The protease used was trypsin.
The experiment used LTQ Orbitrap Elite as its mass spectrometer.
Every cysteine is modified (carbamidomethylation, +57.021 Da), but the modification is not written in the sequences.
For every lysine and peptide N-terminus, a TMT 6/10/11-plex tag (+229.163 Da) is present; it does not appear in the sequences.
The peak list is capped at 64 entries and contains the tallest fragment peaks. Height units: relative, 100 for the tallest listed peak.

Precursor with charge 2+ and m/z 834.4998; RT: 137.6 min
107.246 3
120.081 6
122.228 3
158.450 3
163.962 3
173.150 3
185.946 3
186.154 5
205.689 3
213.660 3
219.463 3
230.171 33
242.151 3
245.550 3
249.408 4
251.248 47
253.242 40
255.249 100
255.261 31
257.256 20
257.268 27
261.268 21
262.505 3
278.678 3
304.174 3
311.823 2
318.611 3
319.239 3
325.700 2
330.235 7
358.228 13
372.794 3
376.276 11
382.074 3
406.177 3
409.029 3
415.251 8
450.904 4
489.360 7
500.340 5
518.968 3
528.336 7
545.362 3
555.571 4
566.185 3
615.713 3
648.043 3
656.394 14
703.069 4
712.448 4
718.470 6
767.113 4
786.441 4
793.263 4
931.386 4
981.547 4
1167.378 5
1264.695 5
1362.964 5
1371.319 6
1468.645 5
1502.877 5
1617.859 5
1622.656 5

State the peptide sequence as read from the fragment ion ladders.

Given a precursor m/z of 834.4998 and a charge of 2+, the neutral mass equals 1666.985 Da.

y series read C-terminus first; origin at water plus a proton (19.018):
y1 376.276: +357.258 = K(+229.16)
y2 489.360: +113.084 = L/I
y4 718.470: +229.110 = possibly Q + T
Intact peptide (MH+) less the final y ion: 949.52 = a gap, left open

b ions in order from the N-terminus, measured from a proton (1.007):
b1 358.228: +357.221 = Q with the terminal +229.16
b2 415.251: +57.023 = G
b3 528.336: +113.085 = L/I
b4 656.394: +128.058 = Q

Joining the ladders at b 656.394 and y 718.470: 294.14 = possibly F + F

From these steps alone: QGLQ<gap 294.14><gap 229.110>LK. Each L may be isoleucine.

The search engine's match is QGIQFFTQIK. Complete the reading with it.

294.14 = FF (calculated 294.137)
229.110 = TQ (calculated 229.106)
Its calculated mass is 1666.981 Da, and the precursor gives 1666.985.

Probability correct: 0.99
Matched peaks:
  230.17 cleaved tag
  656.39 b4
  358.23 b1
  376.28 y1
  415.25 b2
  528.34 b3
  330.24 a1
  489.36 y2
  718.47 y4
  120.08 immonium F
  500.34 a3
  786.44 b5-NH3